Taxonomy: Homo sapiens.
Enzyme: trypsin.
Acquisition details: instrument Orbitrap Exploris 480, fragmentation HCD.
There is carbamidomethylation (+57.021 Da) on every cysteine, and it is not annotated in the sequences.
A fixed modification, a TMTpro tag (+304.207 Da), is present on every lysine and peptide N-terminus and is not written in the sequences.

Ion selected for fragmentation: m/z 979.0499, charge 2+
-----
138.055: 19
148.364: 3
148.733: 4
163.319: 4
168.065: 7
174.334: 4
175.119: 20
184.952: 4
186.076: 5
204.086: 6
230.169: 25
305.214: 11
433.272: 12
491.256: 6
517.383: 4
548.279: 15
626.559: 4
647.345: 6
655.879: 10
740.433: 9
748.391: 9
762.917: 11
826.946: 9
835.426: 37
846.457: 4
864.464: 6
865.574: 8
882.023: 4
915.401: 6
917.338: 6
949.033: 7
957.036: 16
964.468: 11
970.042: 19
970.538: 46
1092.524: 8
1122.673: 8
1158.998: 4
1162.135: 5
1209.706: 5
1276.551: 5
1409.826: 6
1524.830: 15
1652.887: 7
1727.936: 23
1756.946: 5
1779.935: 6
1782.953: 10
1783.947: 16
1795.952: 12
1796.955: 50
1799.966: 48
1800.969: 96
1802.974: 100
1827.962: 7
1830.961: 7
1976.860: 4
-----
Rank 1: QKQESTVGGGTTR - high, 99%
PTMs: only the fixed ones; Precursor mass error: -1.7 ppm; Source protein: Collagen alpha-1(XIV) chain (COL14A1, Q05707); Location: 959-971; Protein's organism: Homo sapiens; Neutral mass: 1956.085 Da
Marked peaks: [(175.119, "y1"), (305.214, "whole tag"), (433.272, "b1"), (491.256, "y5"), (548.279, "y6"), (647.345, "y7"), (655.879, "b6++"), (748.391, "y8"), (762.917, "y12++"), (835.426, "y9"), (865.574, "b2"), (964.468, "y10"), (970.042, "precursor-H2O++"), (970.538, "precursor-NH3++"), (1092.524, "y11"), (1122.673, "b4"), (1209.706, "b5"), (1409.826, "b7"), (1524.830, "y12")]